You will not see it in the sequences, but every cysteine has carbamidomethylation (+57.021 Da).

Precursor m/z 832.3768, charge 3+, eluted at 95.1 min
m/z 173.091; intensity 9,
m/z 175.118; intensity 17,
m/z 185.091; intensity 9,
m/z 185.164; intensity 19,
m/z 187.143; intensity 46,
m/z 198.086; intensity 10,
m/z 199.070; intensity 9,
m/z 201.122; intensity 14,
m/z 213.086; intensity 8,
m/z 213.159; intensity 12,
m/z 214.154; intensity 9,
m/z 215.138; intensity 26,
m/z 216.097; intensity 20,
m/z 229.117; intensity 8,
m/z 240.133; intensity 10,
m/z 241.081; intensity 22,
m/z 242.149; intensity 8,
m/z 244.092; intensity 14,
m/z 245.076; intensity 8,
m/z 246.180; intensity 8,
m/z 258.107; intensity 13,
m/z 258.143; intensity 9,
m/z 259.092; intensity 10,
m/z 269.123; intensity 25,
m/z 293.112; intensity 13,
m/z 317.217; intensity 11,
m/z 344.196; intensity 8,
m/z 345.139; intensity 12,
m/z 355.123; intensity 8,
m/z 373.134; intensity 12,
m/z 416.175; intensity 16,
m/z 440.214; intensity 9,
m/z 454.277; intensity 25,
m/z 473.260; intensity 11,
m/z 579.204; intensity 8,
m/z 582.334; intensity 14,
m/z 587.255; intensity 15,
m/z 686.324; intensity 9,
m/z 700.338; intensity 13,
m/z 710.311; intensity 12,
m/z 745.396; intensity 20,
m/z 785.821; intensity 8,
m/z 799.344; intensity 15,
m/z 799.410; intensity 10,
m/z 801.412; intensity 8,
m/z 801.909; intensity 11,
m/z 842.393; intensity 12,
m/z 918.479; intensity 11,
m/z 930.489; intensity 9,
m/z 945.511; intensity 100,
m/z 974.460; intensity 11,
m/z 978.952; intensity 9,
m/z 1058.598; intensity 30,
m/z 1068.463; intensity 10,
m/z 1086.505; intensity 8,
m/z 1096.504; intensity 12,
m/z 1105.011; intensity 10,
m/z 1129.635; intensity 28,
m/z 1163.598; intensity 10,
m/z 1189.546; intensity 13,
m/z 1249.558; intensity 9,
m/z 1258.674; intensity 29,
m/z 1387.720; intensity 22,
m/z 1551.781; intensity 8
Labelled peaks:
mz,ion
246.180,y2
317.217,y3
454.277,y4
582.334,y5
745.396,y6
945.511,y8
473.260,y8²⁺
1058.598,y9
1129.635,y10
1258.674,y11
1387.720,y12
1105.011,y19²⁺
416.175,b4
974.460,y17-NH3²⁺
269.123,b3-H2O
345.139,SQE internal
355.123,QED-H2O internal
373.134,QED internal
Top hit: ASQEDQDGNYEEAILSYQHAVK
Posterior probability: 90%
Close rivals: none close
Modifications: none; Monoisotopic mass: 2494.1248 Da; Error: -6.5 ppm; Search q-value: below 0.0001; Source protein: vesicle-fusing ATPase (VPS4B, A0A671YY05); Position in protein: 21-42; Protein's organism: Sparus aurata; Order not fixed by the main ion series: A1-Q3, D5-Y10, L15-S16, V21-K22

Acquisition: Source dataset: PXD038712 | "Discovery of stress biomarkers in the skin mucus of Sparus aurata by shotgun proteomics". The sample derives from Sparus aurata. Recorded for this sample: material: skin mucus; treatment: hypoxia. Proteolytic enzyme: trypsin. Mass spectrometer used: Q Exactive.